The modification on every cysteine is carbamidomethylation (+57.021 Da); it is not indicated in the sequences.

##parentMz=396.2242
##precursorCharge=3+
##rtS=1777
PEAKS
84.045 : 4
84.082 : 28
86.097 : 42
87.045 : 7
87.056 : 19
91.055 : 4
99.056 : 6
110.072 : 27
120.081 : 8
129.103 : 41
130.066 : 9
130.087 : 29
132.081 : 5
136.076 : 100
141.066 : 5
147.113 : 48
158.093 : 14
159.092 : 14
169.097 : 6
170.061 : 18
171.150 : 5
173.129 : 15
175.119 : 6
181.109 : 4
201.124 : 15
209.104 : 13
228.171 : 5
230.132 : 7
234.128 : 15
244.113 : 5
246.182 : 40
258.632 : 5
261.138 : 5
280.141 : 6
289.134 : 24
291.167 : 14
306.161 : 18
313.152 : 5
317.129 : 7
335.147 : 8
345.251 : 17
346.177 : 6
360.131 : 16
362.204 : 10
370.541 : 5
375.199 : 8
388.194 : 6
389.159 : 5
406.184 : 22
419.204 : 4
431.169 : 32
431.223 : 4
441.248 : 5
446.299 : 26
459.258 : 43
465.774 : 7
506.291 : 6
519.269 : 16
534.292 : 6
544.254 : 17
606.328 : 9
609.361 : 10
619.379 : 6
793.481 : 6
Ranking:
1) NAAHALYTVVK: 99%
Mods: none | Elemental formula: C54H87N15O15 | Intensity explained: 54% | Backbone bonds with an ion: 7 of 10 | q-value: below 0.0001 | Protein match: Uncharacterized protein (FUG_LOCUS323943, A0A2H3G3C8) | Species: Gibberella zeae
Peak identities:
84.082: immonium K-NH3
86.097: immonium L/I
87.056: a1
110.072: immonium H
129.103: y1-H2O
130.087: y1-NH3
136.076: immonium Y
147.113: y1
158.093: a2
173.129: y3++
181.109: AH-CO internal
201.124: TV internal
209.104: AH internal
228.171: y2-H2O
246.182: y2
280.141: AAH internal
345.251: y3
446.299: y4
465.774: y8++
609.361: y5
793.481: y7
Likely interfering peptide: WFPAGSK (2+, m/z 396.71): y3 291.167, y4 362.204, y5 459.258, y6 606.328

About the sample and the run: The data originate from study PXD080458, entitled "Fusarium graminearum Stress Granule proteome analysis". The origin of the sample is Fusarium graminearum. Experimental condition: extract: stress granule-enriched fraction. Protein cleavage by trypsin. Measured on Q Exactive.